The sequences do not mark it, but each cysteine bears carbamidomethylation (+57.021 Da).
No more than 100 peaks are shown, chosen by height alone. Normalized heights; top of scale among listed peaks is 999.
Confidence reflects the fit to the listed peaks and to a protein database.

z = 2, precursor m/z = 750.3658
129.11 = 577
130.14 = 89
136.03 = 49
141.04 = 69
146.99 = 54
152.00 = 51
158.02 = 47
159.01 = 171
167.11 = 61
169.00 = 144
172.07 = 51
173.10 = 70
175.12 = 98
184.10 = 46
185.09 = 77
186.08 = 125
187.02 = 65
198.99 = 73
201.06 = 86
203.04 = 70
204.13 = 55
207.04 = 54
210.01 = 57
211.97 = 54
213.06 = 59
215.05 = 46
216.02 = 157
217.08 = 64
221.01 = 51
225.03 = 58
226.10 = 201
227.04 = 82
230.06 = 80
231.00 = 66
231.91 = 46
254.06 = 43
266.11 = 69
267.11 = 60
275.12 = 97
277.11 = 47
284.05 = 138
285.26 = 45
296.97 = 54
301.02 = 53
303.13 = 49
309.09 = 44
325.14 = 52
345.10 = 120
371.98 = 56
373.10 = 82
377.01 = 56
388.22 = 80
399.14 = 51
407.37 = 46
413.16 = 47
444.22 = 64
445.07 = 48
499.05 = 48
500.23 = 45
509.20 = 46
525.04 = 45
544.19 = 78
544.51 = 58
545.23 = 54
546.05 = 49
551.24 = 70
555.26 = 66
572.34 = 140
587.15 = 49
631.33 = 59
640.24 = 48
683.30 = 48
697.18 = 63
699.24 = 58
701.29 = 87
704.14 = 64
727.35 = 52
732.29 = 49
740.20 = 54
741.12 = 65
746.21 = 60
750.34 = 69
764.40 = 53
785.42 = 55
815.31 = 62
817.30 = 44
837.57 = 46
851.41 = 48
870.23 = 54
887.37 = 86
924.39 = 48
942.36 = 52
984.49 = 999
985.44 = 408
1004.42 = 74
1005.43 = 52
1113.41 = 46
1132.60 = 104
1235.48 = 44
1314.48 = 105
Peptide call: GQDSQPWEQVLGR [99%]
Mods: none; Share of listed intensity explained: 36%; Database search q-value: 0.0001; Observed mass: 1498.717 Da; Residues the ladder does not order: G1-Q2, L11-G12
Fragment ions: 159.01 is immonium W; 169.00 is b(2)-NH3; 175.12 is y(1); 186.08 is b(2); 215.05 is y(2)-NH3; 284.05 is b(3)-NH3; 301.02 is b(3); 345.10 is y(3); 388.22 is b(4); 444.22 is y(4); 499.05 is b(5)-NH3; 555.26 is y(5)-NH3; 572.34 is y(5); 683.30 is y(6)-H2O; 701.29 is y(6); 887.37 is y(7); 984.49 is y(8); 985.44 is y(8) isotope; 1314.48 is y(11)

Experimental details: Enzyme used for proteolysis: trypsin. Dissociation method: HCD. Fragment tolerance: 0.5 m/z.